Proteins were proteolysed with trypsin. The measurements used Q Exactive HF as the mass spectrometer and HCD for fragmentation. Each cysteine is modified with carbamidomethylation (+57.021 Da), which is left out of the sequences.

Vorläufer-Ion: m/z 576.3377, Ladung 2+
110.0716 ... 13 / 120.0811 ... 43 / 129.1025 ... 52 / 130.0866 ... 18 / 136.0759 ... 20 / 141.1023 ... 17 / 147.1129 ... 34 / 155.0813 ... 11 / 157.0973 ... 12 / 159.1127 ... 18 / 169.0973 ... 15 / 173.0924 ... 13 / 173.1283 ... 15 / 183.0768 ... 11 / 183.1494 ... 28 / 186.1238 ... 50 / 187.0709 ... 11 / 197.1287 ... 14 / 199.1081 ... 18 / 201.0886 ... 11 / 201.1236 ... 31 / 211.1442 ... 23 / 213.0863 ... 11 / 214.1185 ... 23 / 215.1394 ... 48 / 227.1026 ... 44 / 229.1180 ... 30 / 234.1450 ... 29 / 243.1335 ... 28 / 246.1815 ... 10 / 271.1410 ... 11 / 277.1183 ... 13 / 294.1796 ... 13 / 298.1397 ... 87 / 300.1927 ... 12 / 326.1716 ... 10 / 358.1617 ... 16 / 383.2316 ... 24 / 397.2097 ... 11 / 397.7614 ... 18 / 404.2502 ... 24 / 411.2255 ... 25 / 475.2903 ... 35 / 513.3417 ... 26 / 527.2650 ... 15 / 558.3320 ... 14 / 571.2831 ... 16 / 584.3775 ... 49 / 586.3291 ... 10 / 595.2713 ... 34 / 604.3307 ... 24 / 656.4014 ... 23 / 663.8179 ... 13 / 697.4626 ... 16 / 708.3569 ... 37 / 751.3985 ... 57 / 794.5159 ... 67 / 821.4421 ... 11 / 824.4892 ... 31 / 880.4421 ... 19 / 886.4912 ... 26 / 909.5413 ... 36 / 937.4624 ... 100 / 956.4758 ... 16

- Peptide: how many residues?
  The peptide is 11 residues long.

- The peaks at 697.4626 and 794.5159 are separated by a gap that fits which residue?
  It works out to 97.0533, which fits proline (P) (residue mass 97.0528).

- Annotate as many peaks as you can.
  y1 = 147.1129; y2 = 246.1815; y5 = 513.3417; y6 = 584.3775; y7 = 697.4626; y8 = 794.5159; y8(2+) = 397.7614; y9 = 909.5413; b2 = 243.1335; b3 = 358.1617; y1-H2O = 129.1025; y1-NH3 = 130.0866; a2 = 215.1394; DPI internal = 326.1716; DPIA internal = 397.2097

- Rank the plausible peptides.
  LEDPIAGPLVK
Confidence: almost certain, 99%
Other possibilities: nothing close

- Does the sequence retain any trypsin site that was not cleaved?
  There are none.

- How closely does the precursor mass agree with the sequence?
  +0.9 ppm, based on a calculated m/z of 576.3372.

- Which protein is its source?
  Asparagine--tRNA ligase, cytoplasmic (DED81, P38707), residues 371 to 381.

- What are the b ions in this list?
  b2 and b3.